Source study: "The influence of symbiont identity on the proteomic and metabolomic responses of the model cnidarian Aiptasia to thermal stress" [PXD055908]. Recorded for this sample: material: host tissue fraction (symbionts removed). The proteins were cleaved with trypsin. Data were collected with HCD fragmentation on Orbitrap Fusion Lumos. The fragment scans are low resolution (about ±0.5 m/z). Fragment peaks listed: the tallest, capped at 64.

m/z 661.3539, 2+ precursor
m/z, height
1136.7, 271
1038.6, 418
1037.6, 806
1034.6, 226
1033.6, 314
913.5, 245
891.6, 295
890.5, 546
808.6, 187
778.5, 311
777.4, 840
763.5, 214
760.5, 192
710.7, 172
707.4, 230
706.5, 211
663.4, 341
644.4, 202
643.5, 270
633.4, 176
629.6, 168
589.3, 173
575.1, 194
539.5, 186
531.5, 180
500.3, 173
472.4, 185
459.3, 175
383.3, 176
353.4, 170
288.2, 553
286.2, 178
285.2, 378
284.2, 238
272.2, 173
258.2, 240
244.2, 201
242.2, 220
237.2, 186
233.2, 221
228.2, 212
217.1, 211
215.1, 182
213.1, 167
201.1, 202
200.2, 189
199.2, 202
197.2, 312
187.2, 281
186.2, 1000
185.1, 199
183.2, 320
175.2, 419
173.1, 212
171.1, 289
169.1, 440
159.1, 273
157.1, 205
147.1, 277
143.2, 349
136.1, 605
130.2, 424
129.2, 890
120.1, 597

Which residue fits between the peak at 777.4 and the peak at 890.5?
The gap is 113.1, which matches leucine or isoleucine (L/I), residue mass 113.1.

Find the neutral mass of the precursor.
Applying (m/z − 1.00728) × 2 yields 1320.693 Da.

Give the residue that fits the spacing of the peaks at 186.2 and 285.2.
Gap: 99.0 | Match: valine (V) | Residue mass: 99.1

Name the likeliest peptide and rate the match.
GQVFINGFNLGR
Match confidence: 0.99

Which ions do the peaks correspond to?
175.2	y1
459.3	y4
663.4	y6
777.4	y7
890.5	y8
1037.6	y9
1136.7	y10
186.2	b2
285.2	b3
157.1	y1-H2O
215.1	y2-NH3
589.3	y5-NH3
760.5	y7-NH3
169.1	b2-NH3
120.1	F immonium
778.5	y7 13C
891.6	y8 13C
1038.6	y9 13C

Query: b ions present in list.
b2 and b3.

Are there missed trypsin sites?
Zero.

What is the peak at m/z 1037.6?
That's y9 at m/z 1037.6, in other words the last 9 residues (FINGFNLGR), charge 1+.